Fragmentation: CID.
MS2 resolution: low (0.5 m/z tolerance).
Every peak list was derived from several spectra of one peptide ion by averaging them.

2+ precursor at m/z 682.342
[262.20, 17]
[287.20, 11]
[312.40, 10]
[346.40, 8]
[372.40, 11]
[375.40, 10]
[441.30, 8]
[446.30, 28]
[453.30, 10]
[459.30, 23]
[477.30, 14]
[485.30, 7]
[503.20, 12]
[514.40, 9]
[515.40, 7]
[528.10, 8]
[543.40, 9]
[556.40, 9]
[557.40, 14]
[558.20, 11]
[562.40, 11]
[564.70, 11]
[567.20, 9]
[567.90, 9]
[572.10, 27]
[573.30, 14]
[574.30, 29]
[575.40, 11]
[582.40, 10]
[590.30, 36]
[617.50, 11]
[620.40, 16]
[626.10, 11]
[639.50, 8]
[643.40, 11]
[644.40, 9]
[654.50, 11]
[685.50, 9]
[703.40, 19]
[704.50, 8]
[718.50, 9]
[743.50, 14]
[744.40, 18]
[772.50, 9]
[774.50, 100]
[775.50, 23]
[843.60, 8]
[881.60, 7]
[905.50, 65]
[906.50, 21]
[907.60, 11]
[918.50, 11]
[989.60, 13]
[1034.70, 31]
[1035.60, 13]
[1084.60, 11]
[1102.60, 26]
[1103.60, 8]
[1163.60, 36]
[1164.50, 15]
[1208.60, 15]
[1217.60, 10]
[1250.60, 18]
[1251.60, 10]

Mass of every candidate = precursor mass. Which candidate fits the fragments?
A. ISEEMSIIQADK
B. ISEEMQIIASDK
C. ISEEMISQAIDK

C, namely ISEEMISQAIDK. How many b and y ions does each candidate match? 14 for A, 14 for B and 19 for C.

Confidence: 99%
Annotation: 262.20 y2 +DK; 375.40 y3 +I; 446.30 y4 +A; 574.30 y5 +Q; 774.50 y7 +IS; 905.50 y8 +M; 453.30 y8(2+); 1034.70 y9 +E; 1163.60 y10 +E; 582.40 y10(2+); 1250.60 y11 +S; 626.10 y11(2+); 459.30 b4; 590.30 b5 +M; 703.40 b6 +I; 918.50 b8 +SQ; 989.60 b9 +A; 1102.60 b10 +I; 1217.60 b11 +D; 556.40 y5-18; 643.40 y6-18; 441.30 b4-18; 772.50 b7-18; 1084.60 b10-18; 562.40 a5; 575.40 y5 13C; 704.50 b6 13C; 775.50 y7 13C; 906.50 y8 13C; 1035.60 y9 13C; 1103.60 b10 13C; 1164.50 y10 13C; 1251.60 y11 13C